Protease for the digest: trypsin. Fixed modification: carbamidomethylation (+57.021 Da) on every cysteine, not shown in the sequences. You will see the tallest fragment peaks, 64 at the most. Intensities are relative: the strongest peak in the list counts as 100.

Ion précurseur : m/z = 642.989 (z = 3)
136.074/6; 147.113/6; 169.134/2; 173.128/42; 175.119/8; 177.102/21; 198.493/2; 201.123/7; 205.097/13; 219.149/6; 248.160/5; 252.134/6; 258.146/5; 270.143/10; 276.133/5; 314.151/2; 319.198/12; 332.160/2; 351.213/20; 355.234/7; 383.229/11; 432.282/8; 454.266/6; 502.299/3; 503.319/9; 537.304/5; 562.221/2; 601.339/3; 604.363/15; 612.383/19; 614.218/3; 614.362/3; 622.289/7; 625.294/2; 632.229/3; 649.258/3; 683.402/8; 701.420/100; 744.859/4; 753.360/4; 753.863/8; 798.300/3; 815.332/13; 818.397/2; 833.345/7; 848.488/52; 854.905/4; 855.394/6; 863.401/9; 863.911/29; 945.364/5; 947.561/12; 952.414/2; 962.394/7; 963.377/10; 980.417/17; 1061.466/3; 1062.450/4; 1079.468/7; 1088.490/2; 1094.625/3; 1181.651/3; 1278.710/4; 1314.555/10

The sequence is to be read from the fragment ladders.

The precursor at m/z 642.989, charge 3+, has a neutral mass of 1925.945 Da.

y ions: C-terminus first, starting mass water plus a proton (19.018):
y1 147.113: +128.095 = K
y2 248.160: +101.047 = T
y3 319.198: +71.038 = A
y4 432.282: +113.084 = L/I
y5 503.319: +71.037 = A
y6 604.363: +101.044 = T
y7 701.420: +97.057 = P
y8 848.488: +147.068 = F
y9 947.561: +99.073 = V
y10 1094.625: +147.064 = F
y11 1181.651: +87.026 = S
y12 1278.710: +97.059 = P
Gap between the last y ion and the whole peptide (MH+): 648.24 = a gap, not read here

b series from the N-terminal end, starting value H+ (1.007):
b2 205.097: +204.090 = maybe F + G; order not shown
b3 276.133: +71.036 = A
b? 562.221: +286.088 = a gap, not read here
b? 649.258: +87.037 = S
b? 833.345: +184.087 = maybe P + S; order not shown
b? 980.417: +147.072 = F

That gives {204.090}A{286.088}SPSFVFPTALATK; these steps do not settle the rest. L = Leu or Ile.

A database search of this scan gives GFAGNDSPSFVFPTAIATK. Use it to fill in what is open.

GF weighs 204.090, for the gap of 204.090.
GND weighs 286.091, for the gap of 286.088.
The peptide's calculated mass is 1925.952 Da.

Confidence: probable, 90%
Annotated peaks: 701.420 [y(7)], 848.488 [y(8)], 177.102 [a(2)], 351.213 [y(7)²⁺], 980.417 [b(10)], 604.363 [y(6)], 815.332 [b(9)-H2O], 205.097 [b(2)], 947.561 [y(9)], 319.198 [y(3)], 383.229 [PTAI internal], 270.143 [PTA internal], 963.377 [b(10)-NH3], 503.319 [y(5)], 683.402 [y(7)-H2O], 432.282 [y(4)], 962.394 [b(10)-H2O], 833.345 [b(9)], 147.113 [y(1)], 454.266 [PTAIA internal], 252.134 [PTA-H2O internal], 248.160 [y(2)], 276.133 [b(3)], 1062.450 [b(11)-NH3], 1278.710 [y(12)], 632.229 [b(7)-NH3], 1181.651 [y(11)], 1094.625 [y(10)], 649.258 [b(7)], 1061.466 [b(11)-H2O], 332.160 [PSF internal], 314.151 [PSF-H2O internal], 952.414 [a(10)], 562.221 [b(6)]